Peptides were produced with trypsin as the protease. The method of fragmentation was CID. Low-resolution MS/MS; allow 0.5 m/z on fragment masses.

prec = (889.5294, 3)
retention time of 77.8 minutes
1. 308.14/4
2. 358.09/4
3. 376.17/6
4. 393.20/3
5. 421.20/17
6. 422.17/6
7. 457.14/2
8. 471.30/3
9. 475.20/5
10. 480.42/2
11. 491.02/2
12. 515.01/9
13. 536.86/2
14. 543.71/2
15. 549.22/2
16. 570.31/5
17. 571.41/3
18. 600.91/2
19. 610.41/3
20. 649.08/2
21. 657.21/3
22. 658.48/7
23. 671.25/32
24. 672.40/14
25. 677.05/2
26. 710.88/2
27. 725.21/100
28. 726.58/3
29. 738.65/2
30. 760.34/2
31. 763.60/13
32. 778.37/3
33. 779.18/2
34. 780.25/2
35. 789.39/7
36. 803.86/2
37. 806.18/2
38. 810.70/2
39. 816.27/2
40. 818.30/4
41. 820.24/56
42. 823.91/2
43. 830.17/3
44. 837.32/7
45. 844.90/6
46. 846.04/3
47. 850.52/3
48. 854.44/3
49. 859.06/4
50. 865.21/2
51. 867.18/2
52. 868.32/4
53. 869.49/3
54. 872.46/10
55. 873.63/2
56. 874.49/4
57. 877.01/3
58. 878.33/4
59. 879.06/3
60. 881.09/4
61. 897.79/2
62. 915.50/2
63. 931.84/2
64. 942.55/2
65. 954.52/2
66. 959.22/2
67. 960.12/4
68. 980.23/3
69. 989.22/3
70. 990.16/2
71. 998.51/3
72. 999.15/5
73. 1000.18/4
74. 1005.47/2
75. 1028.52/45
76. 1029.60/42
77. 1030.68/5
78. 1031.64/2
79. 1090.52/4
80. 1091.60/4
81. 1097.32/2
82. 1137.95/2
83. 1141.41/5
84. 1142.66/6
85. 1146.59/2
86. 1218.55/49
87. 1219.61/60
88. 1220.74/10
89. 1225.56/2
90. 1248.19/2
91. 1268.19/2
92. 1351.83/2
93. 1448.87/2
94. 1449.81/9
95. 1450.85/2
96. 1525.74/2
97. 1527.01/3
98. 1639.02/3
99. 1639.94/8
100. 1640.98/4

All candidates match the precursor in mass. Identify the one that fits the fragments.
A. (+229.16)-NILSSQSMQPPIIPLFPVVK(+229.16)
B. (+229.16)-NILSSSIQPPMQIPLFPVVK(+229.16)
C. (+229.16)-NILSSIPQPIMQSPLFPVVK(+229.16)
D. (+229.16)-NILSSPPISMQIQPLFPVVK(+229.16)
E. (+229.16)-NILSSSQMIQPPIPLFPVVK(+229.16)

It is A, (+229.16)-NILSSQSMQPPIIPLFPVVK(+229.16). In terms of matched b and y ions, the counts are 25 for A, 15 for B, 13 for C, 13 for D and 19 for E.

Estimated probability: 99%
Interpreted peaks: 725.21 y11(2+), 820.24 b13(2+), 1218.55 b9, 1028.52 y7, 671.25 y4, 672.40 y4+i, 763.60 b12(2+), 872.46 b6, 515.01 y7(2+), 376.17 y1, 570.31 b3, 475.20 y2, 1090.52 b8, 1091.60 b8+i, 998.51 b16(2+), 457.14 b2, 1525.74 b12, 1448.87 y11, 1351.83 y10, 873.63 b6+i